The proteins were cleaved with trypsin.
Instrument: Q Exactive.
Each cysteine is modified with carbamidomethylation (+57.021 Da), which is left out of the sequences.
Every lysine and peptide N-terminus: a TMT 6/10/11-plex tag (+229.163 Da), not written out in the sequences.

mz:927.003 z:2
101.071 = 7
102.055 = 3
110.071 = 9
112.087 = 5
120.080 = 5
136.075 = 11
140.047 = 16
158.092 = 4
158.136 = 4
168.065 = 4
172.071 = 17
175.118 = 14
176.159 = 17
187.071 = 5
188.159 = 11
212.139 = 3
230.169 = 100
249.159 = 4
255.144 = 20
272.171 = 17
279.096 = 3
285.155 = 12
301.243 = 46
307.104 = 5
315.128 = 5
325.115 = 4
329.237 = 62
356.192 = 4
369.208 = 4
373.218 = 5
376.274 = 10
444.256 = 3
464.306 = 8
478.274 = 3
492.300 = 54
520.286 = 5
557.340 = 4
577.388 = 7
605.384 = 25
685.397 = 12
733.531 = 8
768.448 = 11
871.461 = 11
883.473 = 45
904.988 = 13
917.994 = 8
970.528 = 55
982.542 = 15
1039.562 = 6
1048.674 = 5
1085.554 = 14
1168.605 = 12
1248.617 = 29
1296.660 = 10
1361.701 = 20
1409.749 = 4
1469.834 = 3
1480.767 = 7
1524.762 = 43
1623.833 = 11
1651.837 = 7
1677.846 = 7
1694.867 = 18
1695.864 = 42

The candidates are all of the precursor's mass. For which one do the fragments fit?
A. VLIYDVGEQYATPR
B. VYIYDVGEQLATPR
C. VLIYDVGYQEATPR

Choose B, VYIYDVGEQLATPR.

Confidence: 99%
Fragment matches:
  101.07 Imm-Q
  102.06 Imm-E
  112.09 Imm-R-NH3
  136.08 Imm-Y
  158.09 y1-NH3+
  175.12 y1+
  187.07 internal GE
  230.17 cleaved tag
  255.14 y2-NH3+
  272.17 y2+
  279.10 internal YD
  301.24 a1+
  315.13 internal GEQ
  329.24 b1+
  356.19 y3-NH3+
  373.22 y3+
  444.26 y4+
  464.31 a2+
  492.30 b2+
  557.34 y5+
  577.39 a3+
  605.38 b3+
  685.40 y6+
  768.45 b4+
  871.46 y8+
  883.47 b5+
  917.99 parent-H2O++
  970.53 y9+
  982.54 b6+
  1039.56 b7+
  1085.55 y10+
  1168.61 b8+
  1248.62 y11+
  1296.66 b9+
  1361.70 y12+
  1409.75 b10+
  1524.76 y13+